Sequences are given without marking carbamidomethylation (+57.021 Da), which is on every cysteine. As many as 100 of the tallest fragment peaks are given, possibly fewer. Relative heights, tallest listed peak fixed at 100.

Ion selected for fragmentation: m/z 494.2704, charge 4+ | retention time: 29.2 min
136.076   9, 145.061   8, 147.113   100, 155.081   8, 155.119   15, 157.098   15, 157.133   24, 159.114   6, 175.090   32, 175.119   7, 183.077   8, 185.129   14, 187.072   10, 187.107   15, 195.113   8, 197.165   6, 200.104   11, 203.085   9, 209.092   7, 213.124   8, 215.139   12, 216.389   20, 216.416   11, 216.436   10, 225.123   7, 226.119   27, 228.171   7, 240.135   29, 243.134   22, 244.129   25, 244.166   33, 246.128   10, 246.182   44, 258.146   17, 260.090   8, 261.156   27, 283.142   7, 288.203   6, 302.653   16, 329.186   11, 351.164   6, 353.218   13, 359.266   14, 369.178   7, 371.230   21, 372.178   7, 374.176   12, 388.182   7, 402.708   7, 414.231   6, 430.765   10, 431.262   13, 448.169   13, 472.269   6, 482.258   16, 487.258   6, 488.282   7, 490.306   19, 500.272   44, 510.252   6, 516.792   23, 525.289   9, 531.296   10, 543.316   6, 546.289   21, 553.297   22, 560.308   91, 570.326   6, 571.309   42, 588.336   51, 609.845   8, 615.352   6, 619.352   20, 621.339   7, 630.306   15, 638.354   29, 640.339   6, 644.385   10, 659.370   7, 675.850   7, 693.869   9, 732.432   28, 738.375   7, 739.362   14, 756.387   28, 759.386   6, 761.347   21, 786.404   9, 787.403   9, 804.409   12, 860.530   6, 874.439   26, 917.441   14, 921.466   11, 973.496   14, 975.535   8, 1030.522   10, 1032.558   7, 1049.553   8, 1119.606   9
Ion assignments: {"y1 +K": 147.113, "y2 +V": 246.182, "y3 +L": 359.266, "y4 +M": 490.306, "y5 +E": 619.352, "y6 +L": 732.432, "y7 +K": 860.530, "y7(2+)": 430.765, "y8(2+) +D": 488.282, "y9(2+) +G": 516.792, "y10 +S": 1119.606, "y10(2+)": 560.308, "y11(2+) +V": 609.845, "y12(2+) +G": 638.354, "b2 +KE": 258.146, "b3 +L": 371.230, "b4 +E": 500.272, "b5 +A": 571.309, "b7 +QG": 756.387, "y2-H2O": 228.171, "y13-NH3(2+)": 693.869, "b2-H2O": 240.135, "b3-H2O": 353.218, "b4-H2O": 482.258, "b5-H2O": 553.297, "b7-H2O": 738.375, "b7-NH3": 739.362, "a5": 543.316, "internal SG": 145.061, "internal GV": 157.098, "internal VS-CO": 159.114, "internal VS": 187.107, "internal AQ": 200.104, "internal EL-CO": 215.139, "internal EL-H2O": 225.123, "internal EL": 243.134, "internal DK": 244.129, "internal SGD": 260.090, "internal ELE": 372.178, "internal LEM": 374.176, "internal SGDK": 388.182, "internal LEML": 487.258}
Call: KELEAQGVSGDKLEMLVK
Conf.: 99%
Modifications: none
Monoisotopic mass: 1973.0503 Da
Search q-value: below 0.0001
Protein: Glucose-6-phosphate isomerase (PGI, A7LKP5)
Residues: 438-455
Measured neutral mass: 1973.052 Da
Order not shown by the fragments: K1-E2
Likely co-fragmented peptide: MATEKDFLDAVNK, charge 3, m/z 494.58; its peaks: b2 203.085, y2 261.156, y4 431.262, y5 546.289, y6 659.370, y8 921.466

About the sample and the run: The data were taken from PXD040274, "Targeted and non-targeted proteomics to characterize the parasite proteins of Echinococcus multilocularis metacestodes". This sample is of Echinococcus multilocularis origin. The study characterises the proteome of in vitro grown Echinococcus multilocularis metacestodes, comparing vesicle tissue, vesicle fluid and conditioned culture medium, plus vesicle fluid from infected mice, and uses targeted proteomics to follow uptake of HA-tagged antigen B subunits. Conditions of this sample: material: metacestode vesicle tissue; method: nanoLC C18, Q Exactive, data-dependent label-free. Digest: trypsin. Tandem mass spectra were obtained by HCD.